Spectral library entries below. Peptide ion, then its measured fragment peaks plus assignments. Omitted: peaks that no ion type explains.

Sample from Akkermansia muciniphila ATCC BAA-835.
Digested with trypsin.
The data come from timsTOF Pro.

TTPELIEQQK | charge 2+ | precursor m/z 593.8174
- 227.103 = 1 (internal PE)
- 340.188 = 5 (internal PEL)
- 385.221 = 2 (y3-H2O)
- 403.228 = 2 (y3)
- 453.271 = 2 (internal PELI)
- 483.759 = 3 (y8-H2O++)
- 514.259 = 1 (y4-H2O)
- 532.271 = 7 (y4)
- 542.277 = 2 (b5)
- 584.815 = 1 (prec-H2O++)
- 637.350 = 1 (b6-H2O)
- 645.354 = 8 (y5)
- 710.373 = 2 (internal PELIEQ)
- 758.436 = 13 (y6)
- 869.461 = 1 (y7-H2O)
- 887.480 = 6 (y7)
- 966.521 = 1 (y8-H2O)
- 984.535 = 100 (y8)
- 1085.580 = 5 (y9)
Confidence in the match: confident